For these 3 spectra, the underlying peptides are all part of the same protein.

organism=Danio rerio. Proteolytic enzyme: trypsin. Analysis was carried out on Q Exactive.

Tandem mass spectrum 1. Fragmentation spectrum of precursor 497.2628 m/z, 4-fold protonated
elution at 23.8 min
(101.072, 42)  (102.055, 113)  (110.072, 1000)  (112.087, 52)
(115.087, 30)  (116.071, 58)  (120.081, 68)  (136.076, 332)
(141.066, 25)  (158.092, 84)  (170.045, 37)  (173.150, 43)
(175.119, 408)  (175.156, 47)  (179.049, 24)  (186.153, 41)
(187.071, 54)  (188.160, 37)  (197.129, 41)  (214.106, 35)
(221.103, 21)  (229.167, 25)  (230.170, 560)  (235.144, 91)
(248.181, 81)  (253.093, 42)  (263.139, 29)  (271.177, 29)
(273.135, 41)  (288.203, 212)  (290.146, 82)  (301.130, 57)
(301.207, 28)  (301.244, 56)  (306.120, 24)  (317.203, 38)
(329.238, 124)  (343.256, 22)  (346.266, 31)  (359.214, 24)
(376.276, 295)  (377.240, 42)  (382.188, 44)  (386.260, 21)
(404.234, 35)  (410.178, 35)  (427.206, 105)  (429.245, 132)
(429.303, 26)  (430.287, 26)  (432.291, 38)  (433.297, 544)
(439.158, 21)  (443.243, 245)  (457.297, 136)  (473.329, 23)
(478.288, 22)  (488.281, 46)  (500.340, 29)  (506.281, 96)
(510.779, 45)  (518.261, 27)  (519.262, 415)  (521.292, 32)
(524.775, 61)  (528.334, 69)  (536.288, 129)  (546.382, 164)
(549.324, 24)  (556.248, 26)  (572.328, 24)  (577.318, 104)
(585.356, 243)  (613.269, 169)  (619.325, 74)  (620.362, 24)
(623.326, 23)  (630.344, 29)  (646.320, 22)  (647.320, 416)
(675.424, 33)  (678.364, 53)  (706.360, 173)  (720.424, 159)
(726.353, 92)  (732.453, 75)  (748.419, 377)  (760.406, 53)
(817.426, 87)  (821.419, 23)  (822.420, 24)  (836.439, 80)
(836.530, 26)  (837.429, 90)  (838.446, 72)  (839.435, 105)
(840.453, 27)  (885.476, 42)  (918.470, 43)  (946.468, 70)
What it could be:
* [TMT6plex]-VQAGYHYVILGEHDR: 99%
Peak assignments:
- immonium H, 110.072
- whole tag, 230.170
- y1, 175.119
- b5, 748.419
- immonium Y, 136.076
- b6^2, 443.243
- b4, 585.356
- y5, 613.269
- a5, 720.424
- b2, 457.297
- b1, 329.238
- immonium E, 102.055
- y7, 839.435
- y3, 427.206
- y6, 726.353
- y1-17, 158.092
- y2, 290.146
- b3, 528.334
- b7^2, 524.775
- a1, 301.244
- immonium R-17, 112.087
- b6, 885.476
- immonium Q, 101.072
- y3-17, 410.178
- y3^2, 214.106
- a3, 500.340
- a2, 429.303
- y4, 556.248
- y7-18 iso1, 822.420
- y7-18, 821.419
- int. GEHD, 439.158

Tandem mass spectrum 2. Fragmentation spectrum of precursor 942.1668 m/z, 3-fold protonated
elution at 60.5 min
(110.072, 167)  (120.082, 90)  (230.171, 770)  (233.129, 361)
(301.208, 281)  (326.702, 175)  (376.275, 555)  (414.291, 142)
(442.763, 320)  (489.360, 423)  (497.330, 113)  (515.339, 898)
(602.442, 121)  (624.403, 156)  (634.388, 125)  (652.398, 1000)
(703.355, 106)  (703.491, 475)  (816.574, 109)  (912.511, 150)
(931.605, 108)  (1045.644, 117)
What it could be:
* [TMT6plex]-AITHPYYNSQNFNNDITLLK[TMT6plex]: 99%
Peak assignments:
- b4, 652.398
- b3, 515.339
- whole tag, 230.171
- y1, 376.275
- y4, 703.491
- y2, 489.360
- b1, 301.208
- b4^2, 326.702
- immonium H, 110.072
- a4, 624.403
- b6, 912.511
- b2, 414.291
- b4-18, 634.388
- y3, 602.442
- y7, 1045.644
- b3-18, 497.330
- y5, 816.574
- y6, 931.605
- immonium F, 120.082

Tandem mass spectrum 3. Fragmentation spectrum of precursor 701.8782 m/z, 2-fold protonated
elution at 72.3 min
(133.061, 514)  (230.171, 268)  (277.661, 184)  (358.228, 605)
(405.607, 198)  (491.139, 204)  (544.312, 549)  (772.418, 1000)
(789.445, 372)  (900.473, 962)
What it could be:
* [TMT6plex]-QWIDQIVASN: 99%
Peak assignments:
- b4, 772.418
- b5, 900.473
- b1, 358.228
- b2, 544.312
- y1, 133.061
- whole tag, 230.171

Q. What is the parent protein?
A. chymotrypsin (ctrl, Q66HW9).

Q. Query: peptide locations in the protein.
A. VQAGYHYVILGEHDR (76-90), AITHPYYNSQNFNNDITLLK (105-124), QWIDQIVASN (252-261).

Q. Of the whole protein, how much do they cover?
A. Together they cover 45 out of 261 residues (17%).